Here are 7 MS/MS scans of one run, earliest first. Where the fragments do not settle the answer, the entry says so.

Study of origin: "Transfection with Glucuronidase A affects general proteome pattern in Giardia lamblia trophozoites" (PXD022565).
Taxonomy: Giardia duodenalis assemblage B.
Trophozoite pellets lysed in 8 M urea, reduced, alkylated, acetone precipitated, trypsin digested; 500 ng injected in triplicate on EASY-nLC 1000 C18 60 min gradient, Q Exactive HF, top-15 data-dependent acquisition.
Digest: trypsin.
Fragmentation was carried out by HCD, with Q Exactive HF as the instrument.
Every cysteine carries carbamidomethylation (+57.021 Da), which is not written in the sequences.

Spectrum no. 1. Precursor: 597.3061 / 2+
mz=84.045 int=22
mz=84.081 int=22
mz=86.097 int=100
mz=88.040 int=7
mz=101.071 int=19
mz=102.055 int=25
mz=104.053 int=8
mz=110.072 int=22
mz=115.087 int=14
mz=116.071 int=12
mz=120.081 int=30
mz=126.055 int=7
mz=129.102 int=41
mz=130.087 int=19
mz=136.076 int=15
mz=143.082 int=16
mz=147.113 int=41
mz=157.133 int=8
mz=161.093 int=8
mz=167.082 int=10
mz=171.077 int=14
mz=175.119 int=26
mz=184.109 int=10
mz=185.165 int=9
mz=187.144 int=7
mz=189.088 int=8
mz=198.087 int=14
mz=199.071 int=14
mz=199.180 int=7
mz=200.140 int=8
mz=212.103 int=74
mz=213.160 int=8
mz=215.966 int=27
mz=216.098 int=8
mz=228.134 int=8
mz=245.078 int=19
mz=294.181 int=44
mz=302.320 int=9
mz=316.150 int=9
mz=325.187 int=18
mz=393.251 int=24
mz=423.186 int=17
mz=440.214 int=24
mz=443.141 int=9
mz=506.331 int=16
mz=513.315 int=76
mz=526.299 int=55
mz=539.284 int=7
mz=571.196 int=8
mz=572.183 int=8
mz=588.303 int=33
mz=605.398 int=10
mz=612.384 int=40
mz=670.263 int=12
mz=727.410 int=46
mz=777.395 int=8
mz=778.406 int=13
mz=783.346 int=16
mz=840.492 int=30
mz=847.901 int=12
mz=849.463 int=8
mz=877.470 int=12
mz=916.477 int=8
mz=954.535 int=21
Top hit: QSEDEVIVFK
ID confidence: confident
Theoretical neutral mass: 1192.5976 Da | Precursor mass error: +0.1 ppm | Source protein: Ornithine cyclodeaminase (QR46_3764, A0A132NQ64) | Location: 292-301 | Precursor neutral mass: 1192.598 Da | Order not shown by the fragments: Q1-S2, D4-E5
Fragment annotation:
mz=84.045 int=22 Imm-E-H2O
mz=84.081 int=22 Imm-K-NH3
mz=86.097 int=100 Imm-L/I
mz=88.040 int=7 Imm-D
mz=101.071 int=19 a1
mz=102.055 int=25 Imm-E
mz=104.053 int=8 ?
mz=110.072 int=22 ?
mz=115.087 int=14 ?
mz=116.071 int=12 ?
mz=120.081 int=30 Imm-F
mz=126.055 int=7 ?
mz=129.102 int=41 y1-H2O
mz=130.087 int=19 y1-NH3
mz=136.076 int=15 ?
mz=143.082 int=16 ?
mz=147.113 int=41 y1
mz=157.133 int=8 ?
mz=161.093 int=8 ?
mz=167.082 int=10 ?
mz=171.077 int=14 ?
mz=175.119 int=26 ?
mz=184.109 int=10 ?
mz=185.165 int=9 ?
mz=187.144 int=7 ?
mz=189.088 int=8 ?
mz=198.087 int=14 b2-H2O
mz=199.071 int=14 b2-NH3
mz=199.180 int=7 ?
mz=200.140 int=8 ?
mz=212.103 int=74 ?
mz=213.160 int=8 ?
mz=215.966 int=27 ?
mz=216.098 int=8 b2
mz=228.134 int=8 ?
mz=245.078 int=19 ?
mz=294.181 int=44 y2
mz=302.320 int=9 ?
mz=316.150 int=9 ?
mz=325.187 int=18 ?
mz=393.251 int=24 y3
mz=423.186 int=17 ?
mz=440.214 int=24 ?
mz=443.141 int=9 b4-NH3
mz=506.331 int=16 y4
mz=513.315 int=76 ?
mz=526.299 int=55 ?
mz=539.284 int=7 ?
mz=571.196 int=8 b5-H2O
mz=572.183 int=8 b5-NH3
mz=588.303 int=33 precursor-H2O^2+
mz=605.398 int=10 y5
mz=612.384 int=40 ?
mz=670.263 int=12 b6-H2O
mz=727.410 int=46 ?
mz=777.395 int=8 ?
mz=778.406 int=13 ?
mz=783.346 int=16 b7-H2O
mz=840.492 int=30 ?
mz=847.901 int=12 ?
mz=849.463 int=8 y7
mz=877.470 int=12 ?
mz=916.477 int=8 ?
mz=954.535 int=21 ?
Probably co-isolated: AAPNLDVPLQR, 2+, precursor 597.34. Ions: b2 143.082, y1 175.119, y4 513.315, y5 612.384, y6 727.410, b8 778.406, y7 840.492, y8 954.535

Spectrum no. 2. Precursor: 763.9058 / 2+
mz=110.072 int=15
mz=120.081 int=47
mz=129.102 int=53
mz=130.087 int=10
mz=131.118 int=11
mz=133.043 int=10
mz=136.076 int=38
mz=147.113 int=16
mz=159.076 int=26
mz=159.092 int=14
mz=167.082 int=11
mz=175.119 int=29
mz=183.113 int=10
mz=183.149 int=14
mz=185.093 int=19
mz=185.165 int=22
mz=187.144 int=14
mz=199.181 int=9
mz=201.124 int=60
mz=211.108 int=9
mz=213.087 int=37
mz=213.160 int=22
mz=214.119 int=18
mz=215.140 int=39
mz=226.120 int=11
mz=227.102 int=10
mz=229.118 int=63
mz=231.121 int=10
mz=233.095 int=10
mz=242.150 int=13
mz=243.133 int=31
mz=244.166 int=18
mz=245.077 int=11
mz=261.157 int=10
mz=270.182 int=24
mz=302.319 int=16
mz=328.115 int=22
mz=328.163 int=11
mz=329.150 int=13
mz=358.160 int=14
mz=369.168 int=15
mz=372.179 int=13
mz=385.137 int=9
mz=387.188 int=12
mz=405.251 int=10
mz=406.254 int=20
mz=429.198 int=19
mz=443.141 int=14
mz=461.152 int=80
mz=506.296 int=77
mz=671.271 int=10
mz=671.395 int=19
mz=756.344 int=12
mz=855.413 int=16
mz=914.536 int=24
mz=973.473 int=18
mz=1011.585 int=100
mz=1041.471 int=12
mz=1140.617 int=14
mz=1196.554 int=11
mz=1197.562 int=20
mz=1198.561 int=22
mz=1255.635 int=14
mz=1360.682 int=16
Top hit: SALDEPPSESLLLR
ID confidence: probable
Theoretical neutral mass: 1525.7988 Da | Precursor mass error: -1.1 ppm | Precursor neutral mass: 1525.797 Da | Order not shown by the fragments: S1-A2, L3-D4, P7-L13
Fragment annotation:
mz=110.072 int=15 ?
mz=120.081 int=47 ?
mz=129.102 int=53 ?
mz=130.087 int=10 ?
mz=131.118 int=11 ?
mz=133.043 int=10 ?
mz=136.076 int=38 ?
mz=147.113 int=16 ?
mz=159.076 int=26 b2
mz=159.092 int=14 ?
mz=167.082 int=11 ?
mz=175.119 int=29 y1
mz=183.113 int=10 ?
mz=183.149 int=14 ?
mz=185.093 int=19 ?
mz=185.165 int=22 ?
mz=187.144 int=14 ?
mz=199.181 int=9 ?
mz=201.124 int=60 ?
mz=211.108 int=9 ?
mz=213.087 int=37 ?
mz=213.160 int=22 ?
mz=214.119 int=18 ?
mz=215.140 int=39 ?
mz=226.120 int=11 ?
mz=227.102 int=10 ?
mz=229.118 int=63 ?
mz=231.121 int=10 ?
mz=233.095 int=10 ?
mz=242.150 int=13 ?
mz=243.133 int=31 ?
mz=244.166 int=18 a3
mz=245.077 int=11 ?
mz=261.157 int=10 ?
mz=270.182 int=24 ?
mz=302.319 int=16 ?
mz=328.115 int=22 ?
mz=328.163 int=11 ?
mz=329.150 int=13 ?
mz=358.160 int=14 int LDE
mz=369.168 int=15 ?
mz=372.179 int=13 ?
mz=385.137 int=9 ?
mz=387.188 int=12 b4
mz=405.251 int=10 ?
mz=406.254 int=20 ?
mz=429.198 int=19 int ALDE
mz=443.141 int=14 ?
mz=461.152 int=80 ?
mz=506.296 int=77 y9^2+
mz=671.271 int=10 ?
mz=671.395 int=19 ?
mz=756.344 int=12 ?
mz=855.413 int=16 ?
mz=914.536 int=24 y8
mz=973.473 int=18 ?
mz=1011.585 int=100 y9
mz=1041.471 int=12 ?
mz=1140.617 int=14 y10
mz=1196.554 int=11 ?
mz=1197.562 int=20 ?
mz=1198.561 int=22 ?
mz=1255.635 int=14 ?
mz=1360.682 int=16 ?

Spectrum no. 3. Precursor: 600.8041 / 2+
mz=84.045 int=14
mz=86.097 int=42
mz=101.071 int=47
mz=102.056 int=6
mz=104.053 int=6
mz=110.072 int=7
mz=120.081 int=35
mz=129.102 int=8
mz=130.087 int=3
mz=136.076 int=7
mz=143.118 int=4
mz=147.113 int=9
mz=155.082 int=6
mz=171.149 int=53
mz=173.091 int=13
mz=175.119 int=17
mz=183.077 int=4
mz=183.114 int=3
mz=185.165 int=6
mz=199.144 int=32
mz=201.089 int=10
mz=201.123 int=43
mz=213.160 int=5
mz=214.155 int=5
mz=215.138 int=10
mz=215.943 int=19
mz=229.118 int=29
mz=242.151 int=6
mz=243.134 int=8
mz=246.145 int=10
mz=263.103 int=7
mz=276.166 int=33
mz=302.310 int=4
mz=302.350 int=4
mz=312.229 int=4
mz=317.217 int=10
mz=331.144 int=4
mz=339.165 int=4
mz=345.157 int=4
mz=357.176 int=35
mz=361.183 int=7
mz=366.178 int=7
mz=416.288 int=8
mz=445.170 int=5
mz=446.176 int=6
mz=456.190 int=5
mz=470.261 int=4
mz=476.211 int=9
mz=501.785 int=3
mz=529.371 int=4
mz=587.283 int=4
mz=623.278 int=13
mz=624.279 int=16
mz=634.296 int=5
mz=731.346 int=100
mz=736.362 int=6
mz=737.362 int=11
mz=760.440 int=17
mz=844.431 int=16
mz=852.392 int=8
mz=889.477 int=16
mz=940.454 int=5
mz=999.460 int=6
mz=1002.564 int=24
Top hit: DLQLPGWDTR
ID confidence: confident
Theoretical neutral mass: 1199.5935 Da | Precursor mass error: +0.1 ppm | Source protein: Phosphomannomutase-2 (QR46_2168, A0A132NUT6) | Location: 573-582 | Precursor neutral mass: 1199.594 Da | Order not shown by the fragments: D1-L2, G6-D8
Fragment annotation:
mz=84.045 int=14 Imm-Q-NH3
mz=86.097 int=42 Imm-L/I
mz=101.071 int=47 Imm-Q
mz=102.056 int=6 ?
mz=104.053 int=6 ?
mz=110.072 int=7 ?
mz=120.081 int=35 ?
mz=129.102 int=8 ?
mz=130.087 int=3 ?
mz=136.076 int=7 ?
mz=143.118 int=4 ?
mz=147.113 int=9 ?
mz=155.082 int=6 ?
mz=171.149 int=53 ?
mz=173.091 int=13 ?
mz=175.119 int=17 y1
mz=183.077 int=4 ?
mz=183.114 int=3 ?
mz=185.165 int=6 ?
mz=199.144 int=32 ?
mz=201.089 int=10 ?
mz=201.123 int=43 a2
mz=213.160 int=5 ?
mz=214.155 int=5 ?
mz=215.138 int=10 ?
mz=215.943 int=19 ?
mz=229.118 int=29 b2
mz=242.151 int=6 ?
mz=243.134 int=8 ?
mz=246.145 int=10 ?
mz=263.103 int=7 ?
mz=276.166 int=33 y2
mz=302.310 int=4 ?
mz=302.350 int=4 ?
mz=312.229 int=4 ?
mz=317.217 int=10 ?
mz=331.144 int=4 ?
mz=339.165 int=4 b3-H2O
mz=345.157 int=4 ?
mz=357.176 int=35 b3
mz=361.183 int=7 ?
mz=366.178 int=7 y6^2+
mz=416.288 int=8 ?
mz=445.170 int=5 ?
mz=446.176 int=6 ?
mz=456.190 int=5 int PGWD
mz=470.261 int=4 b4
mz=476.211 int=9 ?
mz=501.785 int=3 ?
mz=529.371 int=4 ?
mz=587.283 int=4 ?
mz=623.278 int=13 ?
mz=624.279 int=16 ?
mz=634.296 int=5 y5
mz=731.346 int=100 y6
mz=736.362 int=6 ?
mz=737.362 int=11 ?
mz=760.440 int=17 ?
mz=844.431 int=16 y7
mz=852.392 int=8 ?
mz=889.477 int=16 ?
mz=940.454 int=5 ?
mz=999.460 int=6 ?
mz=1002.564 int=24 ?
Probably co-isolated: VVLECALVGIK, 2+, precursor 600.85. Ions: y1 147.113, b2 199.144, b3 312.229, y3 317.217, y4 416.288, y5 529.371, y7 760.440, y8 889.477, y9 1002.564

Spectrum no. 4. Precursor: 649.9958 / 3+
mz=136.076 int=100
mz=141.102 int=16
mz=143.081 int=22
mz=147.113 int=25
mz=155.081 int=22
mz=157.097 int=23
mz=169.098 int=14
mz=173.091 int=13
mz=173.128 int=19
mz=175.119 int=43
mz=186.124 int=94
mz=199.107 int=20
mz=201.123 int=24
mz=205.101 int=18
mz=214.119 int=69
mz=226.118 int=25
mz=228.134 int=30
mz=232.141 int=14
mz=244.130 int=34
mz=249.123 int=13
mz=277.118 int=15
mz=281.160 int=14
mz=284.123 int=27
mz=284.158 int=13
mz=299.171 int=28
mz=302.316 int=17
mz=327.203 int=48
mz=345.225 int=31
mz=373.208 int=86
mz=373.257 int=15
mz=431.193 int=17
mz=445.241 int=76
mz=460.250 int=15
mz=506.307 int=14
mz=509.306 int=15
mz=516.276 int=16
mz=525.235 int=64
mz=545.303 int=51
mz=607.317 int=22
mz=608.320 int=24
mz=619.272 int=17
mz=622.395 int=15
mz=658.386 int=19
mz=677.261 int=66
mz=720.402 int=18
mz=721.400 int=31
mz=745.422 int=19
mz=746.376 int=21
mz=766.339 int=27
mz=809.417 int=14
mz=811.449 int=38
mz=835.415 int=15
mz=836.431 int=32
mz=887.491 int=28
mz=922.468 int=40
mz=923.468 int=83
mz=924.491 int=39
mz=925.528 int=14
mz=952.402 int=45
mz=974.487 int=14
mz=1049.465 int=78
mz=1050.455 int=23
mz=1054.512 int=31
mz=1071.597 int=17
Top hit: NVIITVTSAPGEFMDPEK
ID confidence: likely
Runners-up: NVILTVTSAPGEFMDPEK (unlikely)
These differ only by I and L, which have the same mass.
Precursor neutral mass: 1946.966 Da
Fragment annotation (top candidate):
mz=136.076 int=100 ?
mz=141.102 int=16 ?
mz=143.081 int=22 ?
mz=147.113 int=25 y1
mz=155.081 int=22 ?
mz=157.097 int=23 ?
mz=169.098 int=14 ?
mz=173.091 int=13 ?
mz=173.128 int=19 ?
mz=175.119 int=43 ?
mz=186.124 int=94 a2
mz=199.107 int=20 ?
mz=201.123 int=24 ?
mz=205.101 int=18 ?
mz=214.119 int=69 b2
mz=226.118 int=25 int APG
mz=228.134 int=30 ?
mz=232.141 int=14 ?
mz=244.130 int=34 ?
mz=249.123 int=13 ?
mz=277.118 int=15 ?
mz=281.160 int=14 ?
mz=284.123 int=27 int PGE
mz=284.158 int=13 ?
mz=299.171 int=28 ?
mz=302.316 int=17 ?
mz=327.203 int=48 b3
mz=345.225 int=31 ?
mz=373.208 int=86 y3
mz=373.257 int=15 ?
mz=431.193 int=17 int PGEF
mz=445.241 int=76 ?
mz=460.250 int=15 ?
mz=506.307 int=14 ?
mz=509.306 int=15 ?
mz=516.276 int=16 ?
mz=525.235 int=64 y9^2+
mz=545.303 int=51 ?
mz=607.317 int=22 ?
mz=608.320 int=24 ?
mz=619.272 int=17 y5
mz=622.395 int=15 b6-H2O
mz=658.386 int=19 ?
mz=677.261 int=66 int PGEFMD
mz=720.402 int=18 ?
mz=721.400 int=31 ?
mz=745.422 int=19 ?
mz=746.376 int=21 ?
mz=766.339 int=27 y6
mz=809.417 int=14 ?
mz=811.449 int=38 b8-NH3
mz=835.415 int=15 ?
mz=836.431 int=32 ?
mz=887.491 int=28 ?
mz=922.468 int=40 ?
mz=923.468 int=83 ?
mz=924.491 int=39 ?
mz=925.528 int=14 ?
mz=952.402 int=45 y8
mz=974.487 int=14 precursor^2+
mz=1049.465 int=78 y9
mz=1050.455 int=23 ?
mz=1054.512 int=31 ?
mz=1071.597 int=17 ?
Probably co-isolated: AATMSDLFDLGR, 2+, precursor 648.82. Ions: b2 143.081, y1 175.119, y2 232.141, b3 244.130, y3 345.225, y4 460.250, y5 607.317, y6 720.402, y8 922.468

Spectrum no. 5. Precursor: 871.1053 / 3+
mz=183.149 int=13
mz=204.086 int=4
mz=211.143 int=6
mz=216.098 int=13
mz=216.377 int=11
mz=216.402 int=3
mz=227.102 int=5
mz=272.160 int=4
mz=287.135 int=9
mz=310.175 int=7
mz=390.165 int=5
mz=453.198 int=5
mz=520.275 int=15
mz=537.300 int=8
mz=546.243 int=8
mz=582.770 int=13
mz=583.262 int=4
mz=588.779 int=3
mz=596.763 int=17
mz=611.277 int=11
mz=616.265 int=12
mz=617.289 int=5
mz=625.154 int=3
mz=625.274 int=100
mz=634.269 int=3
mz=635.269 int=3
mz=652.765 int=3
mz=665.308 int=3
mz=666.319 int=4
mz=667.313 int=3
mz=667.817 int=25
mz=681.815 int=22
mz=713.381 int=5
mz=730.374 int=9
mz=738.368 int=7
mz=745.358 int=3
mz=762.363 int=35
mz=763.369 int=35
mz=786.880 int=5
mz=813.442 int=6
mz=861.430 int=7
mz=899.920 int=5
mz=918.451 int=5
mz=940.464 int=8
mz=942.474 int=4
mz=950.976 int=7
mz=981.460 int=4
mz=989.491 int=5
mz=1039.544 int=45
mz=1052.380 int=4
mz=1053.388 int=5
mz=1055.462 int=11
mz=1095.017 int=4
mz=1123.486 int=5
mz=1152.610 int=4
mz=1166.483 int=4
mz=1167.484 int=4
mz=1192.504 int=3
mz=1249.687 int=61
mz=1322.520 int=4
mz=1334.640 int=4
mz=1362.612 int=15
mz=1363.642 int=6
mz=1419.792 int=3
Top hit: SALSEHLSDDHGIPLPEYINLYK
ID confidence: confident
Theoretical neutral mass: 2610.2966 Da | Precursor mass error: -1.0 ppm | Precursor neutral mass: 2610.294 Da | Order not shown by the fragments: S1-L3, S4-L7, S8-D10, P16-E17, Y22-K23
Fragment annotation:
mz=183.149 int=13 int IP-CO
mz=204.086 int=4 ?
mz=211.143 int=6 int IP
mz=216.098 int=13 ?
mz=216.377 int=11 ?
mz=216.402 int=3 ?
mz=227.102 int=5 int PE
mz=272.160 int=4 b3
mz=287.135 int=9 ?
mz=310.175 int=7 y2
mz=390.165 int=5 int PEY
mz=453.198 int=5 ?
mz=520.275 int=15 y8^2+
mz=537.300 int=8 y4
mz=546.243 int=8 ?
mz=582.770 int=13 ?
mz=583.262 int=4 ?
mz=588.779 int=3 ?
mz=596.763 int=17 b11^2+
mz=611.277 int=11 ?
mz=616.265 int=12 b12-H2O^2+
mz=617.289 int=5 int PEYIN
mz=625.154 int=3 ?
mz=625.274 int=100 b12^2+
mz=634.269 int=3 ?
mz=635.269 int=3 ?
mz=652.765 int=3 ?
mz=665.308 int=3 ?
mz=666.319 int=4 ?
mz=667.313 int=3 ?
mz=667.817 int=25 ?
mz=681.815 int=22 b13^2+
mz=713.381 int=5 int PLPEYI
mz=730.374 int=9 int PEYINL
mz=738.368 int=7 b7
mz=745.358 int=3 ?
mz=762.363 int=35 ?
mz=763.369 int=35 ?
mz=786.880 int=5 b15^2+
mz=813.442 int=6 y6
mz=861.430 int=7 ?
mz=899.920 int=5 b17^2+
mz=918.451 int=5 ?
mz=940.464 int=8 ?
mz=942.474 int=4 ?
mz=950.976 int=7 ?
mz=981.460 int=4 b18^2+
mz=989.491 int=5 ?
mz=1039.544 int=45 y8
mz=1052.380 int=4 ?
mz=1053.388 int=5 ?
mz=1055.462 int=11 b10
mz=1095.017 int=4 b20^2+
mz=1123.486 int=5 ?
mz=1152.610 int=4 y9
mz=1166.483 int=4 ?
mz=1167.484 int=4 ?
mz=1192.504 int=3 b11
mz=1249.687 int=61 y10
mz=1322.520 int=4 ?
mz=1334.640 int=4 ?
mz=1362.612 int=15 b13
mz=1363.642 int=6 ?
mz=1419.792 int=3 y12

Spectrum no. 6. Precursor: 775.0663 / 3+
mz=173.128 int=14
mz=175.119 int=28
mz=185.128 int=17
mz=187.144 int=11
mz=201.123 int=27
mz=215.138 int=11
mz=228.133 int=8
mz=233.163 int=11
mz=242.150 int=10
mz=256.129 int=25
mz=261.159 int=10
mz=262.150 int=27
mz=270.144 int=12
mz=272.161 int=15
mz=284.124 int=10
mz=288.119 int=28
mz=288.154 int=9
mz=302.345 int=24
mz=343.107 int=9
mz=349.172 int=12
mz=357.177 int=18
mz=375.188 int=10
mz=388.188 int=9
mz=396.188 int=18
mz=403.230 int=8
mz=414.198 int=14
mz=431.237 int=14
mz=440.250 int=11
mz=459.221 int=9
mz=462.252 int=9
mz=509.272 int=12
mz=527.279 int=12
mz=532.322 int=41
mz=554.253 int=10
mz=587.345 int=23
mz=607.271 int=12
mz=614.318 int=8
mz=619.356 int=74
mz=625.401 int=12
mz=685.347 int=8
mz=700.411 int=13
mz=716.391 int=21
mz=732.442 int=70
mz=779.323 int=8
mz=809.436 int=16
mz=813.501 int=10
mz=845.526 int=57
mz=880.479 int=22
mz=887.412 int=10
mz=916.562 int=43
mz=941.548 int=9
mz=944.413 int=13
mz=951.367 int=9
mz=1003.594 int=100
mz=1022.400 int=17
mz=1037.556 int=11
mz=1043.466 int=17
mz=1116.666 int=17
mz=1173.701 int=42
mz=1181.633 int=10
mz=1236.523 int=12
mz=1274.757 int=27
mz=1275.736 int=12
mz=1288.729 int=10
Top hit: DNQQTNKDVVSTLASLFISDK
ID confidence: probable
Theoretical neutral mass: 2322.1703 Da | Precursor mass error: +2.9 ppm | Precursor neutral mass: 2322.177 Da | Order not shown by the fragments: D1-D8, S11-L13, S15-F17, S19-K21
Fragment annotation:
mz=173.128 int=14 ?
mz=175.119 int=28 ?
mz=185.128 int=17 ?
mz=187.144 int=11 ?
mz=201.123 int=27 ?
mz=215.138 int=11 ?
mz=228.133 int=8 ?
mz=233.163 int=11 ?
mz=242.150 int=10 ?
mz=256.129 int=25 ?
mz=261.159 int=10 ?
mz=262.150 int=27 ?
mz=270.144 int=12 ?
mz=272.161 int=15 ?
mz=284.124 int=10 ?
mz=288.119 int=28 ?
mz=288.154 int=9 ?
mz=302.345 int=24 ?
mz=343.107 int=9 ?
mz=349.172 int=12 y3
mz=357.177 int=18 ?
mz=375.188 int=10 ?
mz=388.188 int=9 ?
mz=396.188 int=18 ?
mz=403.230 int=8 ?
mz=414.198 int=14 ?
mz=431.237 int=14 ?
mz=440.250 int=11 ?
mz=459.221 int=9 ?
mz=462.252 int=9 y4
mz=509.272 int=12 ?
mz=527.279 int=12 ?
mz=532.322 int=41 ?
mz=554.253 int=10 ?
mz=587.345 int=23 ?
mz=607.271 int=12 ?
mz=614.318 int=8 ?
mz=619.356 int=74 ?
mz=625.401 int=12 ?
mz=685.347 int=8 ?
mz=700.411 int=13 ?
mz=716.391 int=21 ?
mz=732.442 int=70 ?
mz=779.323 int=8 ?
mz=809.436 int=16 y7
mz=813.501 int=10 ?
mz=845.526 int=57 ?
mz=880.479 int=22 y8
mz=887.412 int=10 ?
mz=916.562 int=43 ?
mz=941.548 int=9 ?
mz=944.413 int=13 b8
mz=951.367 int=9 ?
mz=1003.594 int=100 ?
mz=1022.400 int=17 ?
mz=1037.556 int=11 ?
mz=1043.466 int=17 b9
mz=1116.666 int=17 ?
mz=1173.701 int=42 ?
mz=1181.633 int=10 y11
mz=1236.523 int=12 ?
mz=1274.757 int=27 ?
mz=1275.736 int=12 ?
mz=1288.729 int=10 ?

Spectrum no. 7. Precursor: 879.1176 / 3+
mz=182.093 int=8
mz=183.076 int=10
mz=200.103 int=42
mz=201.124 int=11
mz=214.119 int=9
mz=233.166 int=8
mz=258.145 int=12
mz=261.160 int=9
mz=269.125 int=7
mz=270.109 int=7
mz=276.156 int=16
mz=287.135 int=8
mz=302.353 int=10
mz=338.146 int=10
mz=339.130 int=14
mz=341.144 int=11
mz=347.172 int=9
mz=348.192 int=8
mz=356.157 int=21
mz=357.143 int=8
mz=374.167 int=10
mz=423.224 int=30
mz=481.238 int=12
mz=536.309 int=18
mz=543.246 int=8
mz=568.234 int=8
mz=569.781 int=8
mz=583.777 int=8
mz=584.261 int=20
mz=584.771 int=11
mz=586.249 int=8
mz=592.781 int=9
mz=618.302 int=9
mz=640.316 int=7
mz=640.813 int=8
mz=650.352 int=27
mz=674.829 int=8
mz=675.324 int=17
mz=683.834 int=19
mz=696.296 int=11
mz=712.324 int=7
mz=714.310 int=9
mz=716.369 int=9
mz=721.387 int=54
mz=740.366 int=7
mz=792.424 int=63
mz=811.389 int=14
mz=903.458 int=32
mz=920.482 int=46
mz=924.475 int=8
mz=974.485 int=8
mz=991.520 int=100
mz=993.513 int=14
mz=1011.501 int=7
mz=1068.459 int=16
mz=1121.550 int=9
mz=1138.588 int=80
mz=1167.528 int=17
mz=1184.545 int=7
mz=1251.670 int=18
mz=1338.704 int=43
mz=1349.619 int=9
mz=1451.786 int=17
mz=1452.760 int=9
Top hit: QASSPDQKENVLSLFAQAANLFEK
ID confidence: confident
Theoretical neutral mass: 2634.3289 Da | Precursor mass error: +0.8 ppm | Precursor neutral mass: 2634.331 Da | Order not shown by the fragments: Q1-A2, P5-D6, K8-N10, E23-K24
Fragment annotation:
mz=182.093 int=8 b2-H2O
mz=183.076 int=10 b2-NH3
mz=200.103 int=42 b2
mz=201.124 int=11 int LS
mz=214.119 int=9 int NV
mz=233.166 int=8 int LF-CO
mz=258.145 int=12 y2-H2O
mz=261.160 int=9 int LF
mz=269.125 int=7 b3-H2O
mz=270.109 int=7 b3-NH3
mz=276.156 int=16 y2
mz=287.135 int=8 b3
mz=302.353 int=10 ?
mz=338.146 int=10 ?
mz=339.130 int=14 ?
mz=341.144 int=11 int PDQ
mz=347.172 int=9 int FAQ
mz=348.192 int=8 int SLF
mz=356.157 int=21 b4-H2O
mz=357.143 int=8 b4-NH3
mz=374.167 int=10 b4
mz=423.224 int=30 y3
mz=481.238 int=12 ?
mz=536.309 int=18 y4
mz=543.246 int=8 b10^2+
mz=568.234 int=8 b6-H2O
mz=569.781 int=8 ?
mz=583.777 int=8 b11-H2O^2+
mz=584.261 int=20 b11-NH3^2+
mz=584.771 int=11 ?
mz=586.249 int=8 b6
mz=592.781 int=9 b11^2+
mz=618.302 int=9 ?
mz=640.316 int=7 b12-H2O^2+
mz=640.813 int=8 b12-NH3^2+
mz=650.352 int=27 y5
mz=674.829 int=8 ?
mz=675.324 int=17 ?
mz=683.834 int=19 b13-H2O^2+
mz=696.296 int=11 b7-H2O
mz=712.324 int=7 int PDQKEN
mz=714.310 int=9 b7
mz=716.369 int=9 ?
mz=721.387 int=54 y6
mz=740.366 int=7 ?
mz=792.424 int=63 y7
mz=811.389 int=14 ?
mz=903.458 int=32 y8-NH3
mz=920.482 int=46 y8
mz=924.475 int=8 ?
mz=974.485 int=8 y9-NH3
mz=991.520 int=100 y9
mz=993.513 int=14 ?
mz=1011.501 int=7 ?
mz=1068.459 int=16 b10-NH3
mz=1121.550 int=9 ?
mz=1138.588 int=80 y10
mz=1167.528 int=17 b11-NH3
mz=1184.545 int=7 b11
mz=1251.670 int=18 y11
mz=1338.704 int=43 y12
mz=1349.619 int=9 ?
mz=1451.786 int=17 y13
mz=1452.760 int=9 ?